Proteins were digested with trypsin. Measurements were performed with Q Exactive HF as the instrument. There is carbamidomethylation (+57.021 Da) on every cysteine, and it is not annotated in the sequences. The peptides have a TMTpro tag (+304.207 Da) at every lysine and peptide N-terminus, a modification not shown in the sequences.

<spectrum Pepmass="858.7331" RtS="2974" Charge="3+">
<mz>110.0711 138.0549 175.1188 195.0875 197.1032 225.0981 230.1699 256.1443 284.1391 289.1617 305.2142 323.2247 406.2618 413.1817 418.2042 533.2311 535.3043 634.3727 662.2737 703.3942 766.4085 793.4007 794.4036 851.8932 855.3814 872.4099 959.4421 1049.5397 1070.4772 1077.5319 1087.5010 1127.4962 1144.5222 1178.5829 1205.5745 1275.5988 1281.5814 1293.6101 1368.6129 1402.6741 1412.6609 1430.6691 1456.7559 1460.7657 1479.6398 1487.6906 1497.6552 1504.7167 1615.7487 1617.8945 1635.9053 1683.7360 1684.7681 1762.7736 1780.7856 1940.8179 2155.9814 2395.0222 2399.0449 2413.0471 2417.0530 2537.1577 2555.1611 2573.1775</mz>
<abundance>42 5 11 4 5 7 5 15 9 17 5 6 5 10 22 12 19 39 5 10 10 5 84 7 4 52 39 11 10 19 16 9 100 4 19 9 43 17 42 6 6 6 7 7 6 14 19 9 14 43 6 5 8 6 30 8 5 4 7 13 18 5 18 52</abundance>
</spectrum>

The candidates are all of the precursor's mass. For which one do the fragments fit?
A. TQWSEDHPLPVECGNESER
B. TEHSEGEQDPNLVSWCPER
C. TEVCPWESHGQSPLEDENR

TEVCPWESHGQSPLEDENR, labeled C.

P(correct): 99%
Peak annotations: 110.0711 (imm. H), 175.1188 (y1), 195.0875 (internal-HG), 197.1032 (internal-SH-CO), 225.0981 (internal-SH), 256.1443 (internal-PW-CO), 284.1391 (internal-PW), 289.1617 (y2), 305.2142 (cleaved tag), 406.2618 (b1), 413.1817 (internal-PWE), 418.2042 (y3), 533.2311 (y4), 535.3043 (b2), 634.3727 (b3), 662.2737 (y5), 766.4085 (a4), 794.4036 (b4), 851.8932 (b12++), 855.3814 (y7-NH3), 872.4099 (y7), 959.4421 (y8), 1049.5397 (a6), 1070.4772 (y9-NH3), 1077.5319 (b6), 1087.5010 (y9), 1127.4962 (y10-NH3), 1144.5222 (y10), 1275.5988 (b8-H2O), 1281.5814 (y11), 1293.6101 (b8), 1368.6129 (y12), 1402.6741 (a9), 1412.6609 (b9-H2O), 1430.6691 (b9), 1479.6398 (y13-H2O), 1487.6906 (b10), 1497.6552 (y13), 1615.7487 (b11), 1683.7360 (y14), 1684.7681 (b12-H2O), 1762.7736 (y15-H2O), 1780.7856 (y15), 1940.8179 (y16)